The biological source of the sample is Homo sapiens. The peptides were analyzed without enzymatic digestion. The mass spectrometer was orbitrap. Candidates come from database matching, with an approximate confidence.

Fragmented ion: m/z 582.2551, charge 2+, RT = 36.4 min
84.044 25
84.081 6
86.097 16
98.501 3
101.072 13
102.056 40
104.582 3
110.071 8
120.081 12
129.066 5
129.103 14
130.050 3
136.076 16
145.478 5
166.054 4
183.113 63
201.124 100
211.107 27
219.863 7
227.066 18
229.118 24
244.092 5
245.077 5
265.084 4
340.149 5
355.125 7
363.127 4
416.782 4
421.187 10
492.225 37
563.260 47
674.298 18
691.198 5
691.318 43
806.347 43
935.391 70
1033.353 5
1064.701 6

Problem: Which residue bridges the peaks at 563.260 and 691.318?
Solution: Delta = 128.058; match: glutamine (Q) (residue mass 128.059).

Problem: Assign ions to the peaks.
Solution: 84.044 (imm E-H2O); 101.072 (imm Q); 102.056 (a(1)); 201.124 (a(2)); 211.107 (b(2)-H2O); 227.066 (ED-H2O internal); 229.118 (b(2)); 244.092 (DQ internal); 245.077 (ED internal); 265.084 (y(2)); 340.149 (b(3)-H2O); 421.187 (y(3)); 492.225 (y(4)); 563.260 (y(5)); 674.298 (y(6)-NH3); 691.318 (y(6)); 806.347 (y(7)); 935.391 (y(8))

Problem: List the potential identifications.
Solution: EVEDQAARDM (0.99)

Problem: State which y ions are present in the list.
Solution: y2, y3, y4, y5, y6, y7 and y8.